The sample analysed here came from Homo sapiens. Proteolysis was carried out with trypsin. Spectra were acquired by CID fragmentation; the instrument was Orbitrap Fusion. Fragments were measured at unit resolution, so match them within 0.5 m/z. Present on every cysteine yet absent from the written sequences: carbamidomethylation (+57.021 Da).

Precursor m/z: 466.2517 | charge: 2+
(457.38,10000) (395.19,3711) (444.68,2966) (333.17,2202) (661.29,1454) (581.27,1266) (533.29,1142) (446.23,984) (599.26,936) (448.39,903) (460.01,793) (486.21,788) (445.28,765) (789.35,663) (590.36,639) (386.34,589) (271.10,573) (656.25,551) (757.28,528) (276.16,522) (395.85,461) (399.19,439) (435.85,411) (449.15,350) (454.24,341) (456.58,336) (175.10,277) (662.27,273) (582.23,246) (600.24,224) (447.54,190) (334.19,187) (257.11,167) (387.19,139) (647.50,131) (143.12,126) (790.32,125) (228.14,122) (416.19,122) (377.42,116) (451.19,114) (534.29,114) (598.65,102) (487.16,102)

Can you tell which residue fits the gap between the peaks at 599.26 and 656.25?
Between the peaks lies a gap of 56.99, matching glycine (G), for which the residue mass is 57.02.

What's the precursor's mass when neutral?
930.489 Da, calculated as (m/z − 1.00728) × 2.

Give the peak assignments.
175.10 → y1 +R
276.16 → y2 +T
333.17 → y3 +G
446.23 → y4 +L
533.29 → y5 +S
661.29 → y6 +Q
789.35 → y7 +Q
395.19 → y7^2
271.10 → b2 +(carb)-VQ
399.19 → b3 +Q
486.21 → b4 +S
599.26 → b5 +L
656.25 → b6 +G
757.28 → b7 +T
581.27 → b5-H2O
457.38 → precursor-H2O^2
487.16 → b4 isotope
534.29 → y5 isotope
600.24 → b5 isotope
662.27 → y6 isotope
790.32 → y7 isotope

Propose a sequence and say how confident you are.
(carb)-VQQSLGTR [0.90]